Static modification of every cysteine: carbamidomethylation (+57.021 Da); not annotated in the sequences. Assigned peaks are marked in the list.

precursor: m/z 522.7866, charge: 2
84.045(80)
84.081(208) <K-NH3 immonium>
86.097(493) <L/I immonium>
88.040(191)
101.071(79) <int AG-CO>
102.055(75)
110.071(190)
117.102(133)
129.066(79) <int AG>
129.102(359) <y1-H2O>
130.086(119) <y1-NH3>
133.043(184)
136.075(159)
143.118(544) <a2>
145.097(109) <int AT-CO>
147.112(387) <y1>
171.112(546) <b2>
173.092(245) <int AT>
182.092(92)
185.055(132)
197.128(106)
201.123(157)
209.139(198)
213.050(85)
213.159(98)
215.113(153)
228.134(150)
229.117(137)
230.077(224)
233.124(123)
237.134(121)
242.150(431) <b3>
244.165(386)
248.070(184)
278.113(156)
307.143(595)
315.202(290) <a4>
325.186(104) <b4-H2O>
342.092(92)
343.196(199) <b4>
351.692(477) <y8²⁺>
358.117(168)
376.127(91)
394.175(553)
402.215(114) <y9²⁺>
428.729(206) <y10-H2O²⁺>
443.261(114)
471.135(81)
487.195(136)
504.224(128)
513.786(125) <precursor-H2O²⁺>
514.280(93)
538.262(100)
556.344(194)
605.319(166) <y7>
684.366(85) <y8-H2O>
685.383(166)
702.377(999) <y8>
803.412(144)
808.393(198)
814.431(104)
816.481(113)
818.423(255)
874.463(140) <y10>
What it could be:
1. GLATPGTATAGK - fair
Precursor neutral mass: 1043.559 Da

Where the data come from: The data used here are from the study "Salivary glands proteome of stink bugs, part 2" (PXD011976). The biological material was derived from Nezara viridula. Proteolysis was carried out with trypsin. Instrument for these spectra: Q Exactive Plus.